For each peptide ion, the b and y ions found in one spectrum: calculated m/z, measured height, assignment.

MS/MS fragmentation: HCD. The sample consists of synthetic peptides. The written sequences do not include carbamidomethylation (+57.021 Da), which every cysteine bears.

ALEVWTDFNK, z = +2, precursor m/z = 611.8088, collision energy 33
147.113:0.05 = y1
185.128:1.00 = b2
261.156:0.20 = y2
314.171:0.63 = b3
405.693:0.04 = y6++
408.224:0.26 = y3
413.239:0.07 = b4
455.227:0.02 = y7++
523.251:0.24 = y4
599.319:0.03 = b5
624.299:0.47 = y5
810.378:0.86 = y6
909.446:0.40 = y7
1038.489:0.39 = y8

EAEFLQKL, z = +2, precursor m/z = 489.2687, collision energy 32
132.102:0.48 = y1
201.087:0.26 = b2
260.197:1.00 = y2
330.130:0.10 = b3
388.255:0.34 = y3
501.340:0.46 = y4
648.408:0.49 = y5
777.451:0.33 = y6
848.488:0.05 = y7

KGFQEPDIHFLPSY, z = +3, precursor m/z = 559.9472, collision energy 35
182.081:0.53 = y1
269.113:0.08 = y2
366.166:0.07 = y3
461.251:0.02 = b4
526.762:1.00 = b9++
590.293:0.06 = b5
600.296:0.54 = b10++
656.838:0.20 = b11++
705.364:0.01 = b12++
748.880:0.02 = b13++
802.373:0.14 = b7
915.457:0.28 = b8
1052.516:0.06 = b9
1199.584:0.02 = b10

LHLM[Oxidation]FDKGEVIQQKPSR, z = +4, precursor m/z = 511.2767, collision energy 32
175.119:0.11 = y1
180.106:0.10 = y3++
244.153:0.02 = y4++
251.150:0.56 = b2
262.151:0.02 = y2
359.204:0.85 = y3
364.234:0.11 = b3
372.212:0.03 = y6++
423.914:0.06 = y11+++
428.754:0.08 = y7++
462.256:0.01 = y12+++
478.288:0.11 = y8++
479.744:0.02 = b8++
487.299:0.19 = y4
511.270:1.00 = b4
542.809:0.04 = y9++
544.266:0.10 = b9++
560.291:0.09 = y14+++
571.320:0.36 = y10++
593.800:0.18 = b10++
597.986:0.38 = y15+++
615.357:0.28 = y5
635.367:0.09 = y11++
643.672:0.14 = y16+++
650.342:0.06 = b11++
658.338:0.06 = b5
692.881:0.02 = y12++
714.371:0.03 = b12++
743.416:0.20 = y6
766.415:0.13 = y13++
773.365:0.09 = b6
778.401:0.01 = b13++
839.933:0.02 = y14++
856.500:0.05 = y7
901.460:0.01 = b7
955.568:0.02 = y8
1087.524:0.02 = b9
1186.593:0.02 = b10

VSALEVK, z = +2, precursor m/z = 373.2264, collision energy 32
147.113:0.23 = y1
187.108:0.20 = b2
246.181:0.66 = y2
258.145:0.02 = b3
371.229:0.01 = b4
375.224:0.18 = y3
488.308:0.21 = y4
500.271:0.07 = b5
559.345:0.42 = y5
646.377:1.00 = y6

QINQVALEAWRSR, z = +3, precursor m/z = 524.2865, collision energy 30
175.119:0.02 = y1
242.150:0.04 = b2
338.188:0.07 = y5++
356.193:0.06 = b3
402.709:0.06 = y6++
459.251:0.15 = y7++
494.770:0.72 = y8++
544.304:0.47 = y9++
608.333:0.27 = y10++
665.355:1.00 = y11++
675.369:0.02 = y5
721.897:0.10 = y12++
988.532:0.01 = y8

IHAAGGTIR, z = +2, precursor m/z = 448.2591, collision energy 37
175.119:0.17 = y1
251.150:0.42 = b2
252.150:0.06 = y5++
288.203:0.02 = y2
322.187:0.10 = b3
323.188:0.02 = y7++
391.717:0.20 = y8++
446.272:0.02 = y4
503.294:0.12 = y5
574.331:0.45 = y6
645.368:1.00 = y7
782.427:0.03 = y8

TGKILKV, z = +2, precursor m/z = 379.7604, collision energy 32
118.086:0.74 = y1
159.076:0.27 = b2
246.181:0.59 = y2
287.171:0.41 = b3
300.726:0.09 = y5++
321.221:0.10 = b6++
329.237:0.21 = y6++
359.265:0.26 = y3
400.255:1.00 = b4
472.349:0.22 = y4
513.340:0.50 = b5
600.444:0.12 = y5
641.434:0.06 = b6
657.466:0.18 = y6

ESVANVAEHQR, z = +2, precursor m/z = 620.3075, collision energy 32
175.119:0.12 = y1
217.082:0.17 = b2
303.178:0.10 = y2
316.150:0.11 = b3
370.196:0.03 = y6++
387.187:0.05 = b4
427.217:0.08 = y7++
440.236:0.26 = y3
462.736:0.13 = y8++
501.230:0.04 = b5
512.270:0.08 = y9++
555.786:0.05 = y10++
569.279:0.24 = y4
600.299:0.05 = b6
640.316:1.00 = y5
739.385:0.37 = y6
853.427:0.67 = y7
924.465:0.69 = y8
937.437:0.02 = b9
1023.533:0.10 = y9
1110.565:0.02 = y10

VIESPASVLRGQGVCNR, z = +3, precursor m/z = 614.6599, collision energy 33
175.119:0.04 = y1
213.160:0.18 = b2
342.202:0.03 = b3
449.193:0.02 = y3
530.277:0.02 = y9++
579.812:0.02 = y10++
605.282:0.02 = y5
623.328:0.08 = y11++
658.846:0.10 = y12++
707.373:0.43 = y13++
750.889:0.45 = y14++
790.362:0.05 = y7
815.410:1.00 = y15++
871.952:0.10 = y16++